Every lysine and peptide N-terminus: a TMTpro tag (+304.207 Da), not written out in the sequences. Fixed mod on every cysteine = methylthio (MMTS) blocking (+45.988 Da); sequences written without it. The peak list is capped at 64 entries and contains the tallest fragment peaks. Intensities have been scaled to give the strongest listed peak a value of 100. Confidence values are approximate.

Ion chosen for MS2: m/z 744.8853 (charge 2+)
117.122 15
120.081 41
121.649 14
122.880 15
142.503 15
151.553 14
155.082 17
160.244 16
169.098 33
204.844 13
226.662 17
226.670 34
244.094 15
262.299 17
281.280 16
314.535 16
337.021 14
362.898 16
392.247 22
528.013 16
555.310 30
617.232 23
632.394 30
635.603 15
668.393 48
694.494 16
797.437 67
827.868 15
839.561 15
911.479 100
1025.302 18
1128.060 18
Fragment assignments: 392.247 b1 +S, 555.310 b2 +Y, 668.393 b3 +L, 797.437 b4 +E, 911.479 b5 +N, 120.081 Imm-F
Best candidate: SYLENPAFML (secure, 98%)
Molecular formula: C63[13C]7H106N12[15N]2O19S | Theoretical neutral mass: 1487.7655 Da | Backbone bonds with an ion: 5 of 9 | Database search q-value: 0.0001 | Source protein: Lipoamide acyltransferase component of branched-chain alpha-keto acid dehydrogenase complex, mitochondrial (DBT, P11182) | Residues: 469-478 | Species: Homo sapiens | Peptide ends: one end was not made by the enzyme

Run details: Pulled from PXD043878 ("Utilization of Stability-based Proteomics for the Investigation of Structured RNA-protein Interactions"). This one is from Homo sapiens. Sample details: strain: LNCaP; material: nuclear lysate. Digestion was done with trypsin. Fragment spectra were generated by HCD and measured on Orbitrap Exploris 480.